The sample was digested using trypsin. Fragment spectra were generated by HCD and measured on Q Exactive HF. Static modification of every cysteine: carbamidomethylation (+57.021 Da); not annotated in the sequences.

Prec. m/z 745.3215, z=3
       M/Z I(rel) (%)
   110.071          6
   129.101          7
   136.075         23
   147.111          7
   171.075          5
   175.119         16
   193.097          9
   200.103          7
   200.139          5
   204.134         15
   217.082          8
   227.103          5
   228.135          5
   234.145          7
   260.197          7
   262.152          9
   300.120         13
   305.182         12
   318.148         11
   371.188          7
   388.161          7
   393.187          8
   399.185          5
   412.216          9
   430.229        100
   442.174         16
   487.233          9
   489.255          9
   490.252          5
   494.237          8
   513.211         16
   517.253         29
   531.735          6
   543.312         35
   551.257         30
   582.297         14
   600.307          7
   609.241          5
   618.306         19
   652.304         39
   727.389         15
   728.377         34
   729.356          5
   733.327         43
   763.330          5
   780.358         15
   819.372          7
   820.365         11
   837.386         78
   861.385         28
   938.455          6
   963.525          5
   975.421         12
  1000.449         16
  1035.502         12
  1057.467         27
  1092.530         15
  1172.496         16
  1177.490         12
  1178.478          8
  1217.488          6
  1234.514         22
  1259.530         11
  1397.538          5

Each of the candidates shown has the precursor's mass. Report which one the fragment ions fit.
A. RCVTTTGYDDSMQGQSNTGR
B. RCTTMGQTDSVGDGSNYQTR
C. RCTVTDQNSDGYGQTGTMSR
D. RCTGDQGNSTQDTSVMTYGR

Option C.

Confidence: almost certain
Marked peaks:
ion	m/z
immonium Y	136.075
y1	175.119
int TD	217.082
y2	262.152
y6-NH3++	318.148
y3	393.187
a4	489.255
y4	494.237
b4	517.253
b9++	531.735
y5	551.257
b11-NH3++	609.241
b5	618.306
y6	652.304
b6	733.327
y7-NH3	763.330
y7	780.358
y8-H2O	819.372
y8-NH3	820.365
y8	837.386
b7	861.385
b8	975.421
y9	1000.449
y10	1057.467
y11	1172.496
b10	1177.490
b11-NH3	1217.488
b11	1234.514
y12	1259.530